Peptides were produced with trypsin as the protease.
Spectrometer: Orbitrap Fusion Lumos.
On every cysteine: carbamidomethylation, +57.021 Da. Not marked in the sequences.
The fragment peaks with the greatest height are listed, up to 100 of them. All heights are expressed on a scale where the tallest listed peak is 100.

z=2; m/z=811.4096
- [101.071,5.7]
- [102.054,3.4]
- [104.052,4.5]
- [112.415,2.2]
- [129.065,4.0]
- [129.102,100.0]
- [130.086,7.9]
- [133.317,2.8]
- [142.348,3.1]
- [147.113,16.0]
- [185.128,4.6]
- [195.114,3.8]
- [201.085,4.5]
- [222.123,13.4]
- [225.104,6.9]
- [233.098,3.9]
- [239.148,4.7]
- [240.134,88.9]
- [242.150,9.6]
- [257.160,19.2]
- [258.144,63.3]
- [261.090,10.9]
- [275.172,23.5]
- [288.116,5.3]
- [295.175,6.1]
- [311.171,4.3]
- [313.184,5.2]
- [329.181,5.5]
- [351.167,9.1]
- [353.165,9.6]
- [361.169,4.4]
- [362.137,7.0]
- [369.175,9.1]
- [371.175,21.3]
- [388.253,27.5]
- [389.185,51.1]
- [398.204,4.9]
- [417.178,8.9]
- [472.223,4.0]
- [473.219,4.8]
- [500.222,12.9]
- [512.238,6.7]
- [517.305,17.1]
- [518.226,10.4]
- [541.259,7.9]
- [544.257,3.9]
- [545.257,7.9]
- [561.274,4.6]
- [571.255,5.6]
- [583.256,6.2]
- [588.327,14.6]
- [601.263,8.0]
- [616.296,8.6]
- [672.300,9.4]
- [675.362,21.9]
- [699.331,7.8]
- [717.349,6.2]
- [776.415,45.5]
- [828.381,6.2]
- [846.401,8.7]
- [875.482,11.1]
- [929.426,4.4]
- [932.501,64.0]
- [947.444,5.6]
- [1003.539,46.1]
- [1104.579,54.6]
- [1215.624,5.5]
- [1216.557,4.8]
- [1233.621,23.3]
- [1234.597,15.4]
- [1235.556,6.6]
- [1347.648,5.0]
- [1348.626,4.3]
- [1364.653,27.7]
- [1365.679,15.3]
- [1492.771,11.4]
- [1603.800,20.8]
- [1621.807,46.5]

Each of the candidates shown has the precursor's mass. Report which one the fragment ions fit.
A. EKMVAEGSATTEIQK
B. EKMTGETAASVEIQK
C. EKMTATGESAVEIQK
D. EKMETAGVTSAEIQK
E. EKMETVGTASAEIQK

D fits best. The matched b and y ions number 10 for A, 10 for B, 11 for C, 20 for D and 16 for E.

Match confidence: 99%
Fragment assignments:
ion	m/z
imm(Q)	101.071
a1	102.054
imm(M)	104.052
internal-AG	129.065
y1-H2O	129.102
y1-NH3	130.086
y1	147.113
internal-AE	201.085
b2-H2O	240.134
internal-IQ	242.150
y2-H2O	257.160
b2	258.144
internal-ME	261.090
y2	275.172
internal-SAE	288.116
internal-TAGV	329.181
internal-MET	362.137
b3-H2O	371.175
y3	388.253
b3	389.185
b4-H2O	500.222
y4	517.305
b4	518.226
b11-H2O++	544.257
y5	588.327
b5-H2O	601.263
b6-H2O	672.300
y6	675.362
y7	776.415
b8-H2O	828.381
b8	846.401
y8	875.482
b9-H2O	929.426
y9	932.501
b9	947.444
y10	1003.539
y11	1104.579
y12-H2O	1215.624
b12-H2O	1216.557
y12	1233.621
b13	1347.648
y13	1364.653
y14	1492.771
prec	1621.807